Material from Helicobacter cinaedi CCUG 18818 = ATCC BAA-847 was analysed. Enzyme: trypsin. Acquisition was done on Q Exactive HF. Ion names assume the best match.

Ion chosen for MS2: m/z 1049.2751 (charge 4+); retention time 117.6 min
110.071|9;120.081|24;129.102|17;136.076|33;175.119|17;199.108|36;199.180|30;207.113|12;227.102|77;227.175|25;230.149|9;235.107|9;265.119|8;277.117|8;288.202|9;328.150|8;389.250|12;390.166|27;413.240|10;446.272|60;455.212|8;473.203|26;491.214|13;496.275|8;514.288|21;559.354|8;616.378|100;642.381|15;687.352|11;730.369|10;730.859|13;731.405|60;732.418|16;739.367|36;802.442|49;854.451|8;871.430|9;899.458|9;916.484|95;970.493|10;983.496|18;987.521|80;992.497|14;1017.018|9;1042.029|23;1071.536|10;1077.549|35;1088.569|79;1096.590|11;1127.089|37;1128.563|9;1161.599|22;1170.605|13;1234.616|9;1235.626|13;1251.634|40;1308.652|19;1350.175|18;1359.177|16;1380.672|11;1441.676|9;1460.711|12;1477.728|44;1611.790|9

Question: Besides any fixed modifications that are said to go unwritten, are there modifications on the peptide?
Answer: No, there is none to report.

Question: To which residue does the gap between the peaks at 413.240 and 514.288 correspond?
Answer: The gap equals 101.048 and corresponds to threonine (T), which has a residue mass of 101.048.

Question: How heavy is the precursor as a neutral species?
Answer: Using (m/z − 1.00728) × 4, the mass is 4193.071 Da.

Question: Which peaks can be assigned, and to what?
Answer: immonium H = 110.071, immonium F = 120.081, immonium Y = 136.076, y1 = 175.119, int. TP = 199.108, a2 = 199.180, int. SF-CO = 207.113, int. PE = 227.102, b2 = 227.175, int. TK = 230.149, int. SF = 235.107, int. YT = 265.119, int. FE = 277.117, y2 = 288.202, int. ETP = 328.150, y3 = 389.250, int. PEY = 390.166, b4 = 413.240, y4 = 446.272, int. PDEI = 455.212, int. TPEY = 491.214, b5-H2O = 496.275, b5 = 514.288, y5 = 559.354, y6 = 616.378, b6 = 642.381, b12^2 = 687.352, y14-H2O^2 = 730.369, y14-NH3^2 = 730.859, y7 = 731.405, y14^2 = 739.367, y8 = 802.442, y9-NH3 = 899.458, y9 = 916.484, y10-NH3 = 970.493, b9 = 983.496, y10 = 987.521, b18^2 = 992.497, b19^2 = 1042.029, y11-NH3 = 1071.536, b20^2 = 1077.549, y11 = 1088.569, b10 = 1096.590, b21^2 = 1127.089, b22-H2O^2 = 1161.599, b22^2 = 1170.605, y12-NH3 = 1234.616, b23-NH3^2 = 1235.626, y12 = 1251.634, b24^2 = 1308.652, b25-H2O^2 = 1350.175, b25^2 = 1359.177, y13 = 1380.672, y14-NH3 = 1460.711, y14 = 1477.728

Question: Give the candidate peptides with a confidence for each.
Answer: IIADTKPDEIYNLAAMSHVAVSFETPEYTANADGIGTLR (99%)

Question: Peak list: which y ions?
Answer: y1, y2, y3, y4, y5, y6, y7, y8, y9, y10, y11, y12, y13 and y14.